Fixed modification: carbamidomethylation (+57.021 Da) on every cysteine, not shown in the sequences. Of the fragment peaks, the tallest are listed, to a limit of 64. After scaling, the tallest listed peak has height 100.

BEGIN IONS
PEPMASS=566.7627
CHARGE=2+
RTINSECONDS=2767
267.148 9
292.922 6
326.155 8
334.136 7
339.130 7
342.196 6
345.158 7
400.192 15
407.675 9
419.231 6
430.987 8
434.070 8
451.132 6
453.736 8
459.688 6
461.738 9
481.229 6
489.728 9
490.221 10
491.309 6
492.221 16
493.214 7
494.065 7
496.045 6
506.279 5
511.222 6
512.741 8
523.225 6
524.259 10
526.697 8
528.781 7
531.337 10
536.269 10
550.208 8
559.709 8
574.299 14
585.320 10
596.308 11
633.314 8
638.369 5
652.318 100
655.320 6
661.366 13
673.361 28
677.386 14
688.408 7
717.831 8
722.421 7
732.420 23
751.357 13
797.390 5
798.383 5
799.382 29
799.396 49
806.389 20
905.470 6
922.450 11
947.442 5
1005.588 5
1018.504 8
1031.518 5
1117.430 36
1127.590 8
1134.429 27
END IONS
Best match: DAFFGAWYR (30%) or anything else (70%)
Peak assignments: 334.136 = b3 | 400.192 = y6(2+) | 524.259 = y3 | 652.318 = y5 | 799.382 = y6

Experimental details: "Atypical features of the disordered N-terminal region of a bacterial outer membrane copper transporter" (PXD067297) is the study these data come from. The specimen is from Caulobacter vibrioides NA1000. Sample details: strain: NA1000; medium: PYE. The proteins had been digested by trypsin. The experiment used timsTOF Pro as its mass spectrometer.